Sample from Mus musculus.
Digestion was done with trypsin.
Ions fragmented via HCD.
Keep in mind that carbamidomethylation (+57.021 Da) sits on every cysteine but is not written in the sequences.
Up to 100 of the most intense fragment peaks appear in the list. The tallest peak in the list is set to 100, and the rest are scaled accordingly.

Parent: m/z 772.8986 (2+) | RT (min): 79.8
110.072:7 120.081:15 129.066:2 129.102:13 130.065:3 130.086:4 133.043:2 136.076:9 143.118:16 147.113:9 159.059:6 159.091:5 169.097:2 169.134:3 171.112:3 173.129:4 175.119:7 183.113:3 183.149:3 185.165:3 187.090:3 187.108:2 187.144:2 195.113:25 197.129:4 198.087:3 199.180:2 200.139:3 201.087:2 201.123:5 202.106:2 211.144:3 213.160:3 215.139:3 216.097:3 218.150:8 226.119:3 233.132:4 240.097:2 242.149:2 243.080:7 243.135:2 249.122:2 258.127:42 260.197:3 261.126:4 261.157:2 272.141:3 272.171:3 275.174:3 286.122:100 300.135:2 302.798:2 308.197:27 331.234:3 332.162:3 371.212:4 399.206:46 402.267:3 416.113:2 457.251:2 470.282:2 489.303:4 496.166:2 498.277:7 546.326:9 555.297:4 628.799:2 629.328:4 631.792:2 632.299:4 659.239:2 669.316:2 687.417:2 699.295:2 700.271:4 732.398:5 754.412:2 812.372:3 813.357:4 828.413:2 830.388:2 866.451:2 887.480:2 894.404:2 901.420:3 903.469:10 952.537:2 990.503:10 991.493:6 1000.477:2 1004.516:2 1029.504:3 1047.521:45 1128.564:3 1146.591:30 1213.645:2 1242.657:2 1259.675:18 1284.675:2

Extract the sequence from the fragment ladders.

Precursor m/z = 772.8986, charge = 2+, neutral mass = 1543.783 Da.

y ions, from the C-terminus, starting at water plus a proton (19.018):
y1 147.113: +128.095 = K
y2 218.150: +71.037 = A
y3 331.234: +113.084 = L/I
y4 402.267: +71.033 = A
y5 489.303: +87.036 = S
y6 546.326: +57.023 = G
y7 732.398: +186.072 = W
y9 903.469: +171.071 = a gap that fits G + N (order open)
y10 990.503: +87.034 = S
y11 1047.521: +57.018 = G
y12 1146.591: +99.070 = V
y13 1259.675: +113.084 = L/I
From the last y ion to the whole peptide (MH+): 285.11 = a stretch of undetermined residues

From the N-terminus, the b series, with one proton (1.007) as its origin:
b? 286.122: +285.115 = a stretch of undetermined residues
b? 399.206: +113.084 = L/I
b? 498.277: +99.071 = V
b? 555.297: +57.020 = G

So far the sequence reads {285.115}LVGS{171.071}WGSALAK, with masses in place of the unread parts. I and L are not distinguished.

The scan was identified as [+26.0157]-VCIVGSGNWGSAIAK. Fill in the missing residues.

- [+26.0157]-VC[+57.0215]: calculated 285.115, observed 285.115
- GN: calculated 171.064, observed 171.071
Peptide mass: 1543.782 Da (calculated).

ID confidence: probable
Interpreted peaks: y1-H2O+ (129.102), y1-NH3+ (130.086), C(cam) immonium (133.043), y1+ (147.113), W immonium (159.091), int. IV-CO (185.165), int. GSA-H2O (198.087), y2-H2O+ (200.139), y2-NH3+ (201.123), int. IV (213.160), int. GSA (216.097), y2+ (218.150), a2+ (258.127), b2+ (286.122), y3+ (331.234), a3+ (371.212), b3+ (399.206), y4+ (402.267), a4+ (470.282), y5+ (489.303), b4+ (498.277), y6+ (546.326), b5+ (555.297), y7+ (732.398), y9+ (903.469), y10+ (990.503), y11-H2O+ (1029.504), y11+ (1047.521), y12+ (1146.591), y13-NH3+ (1242.657), y13+ (1259.675)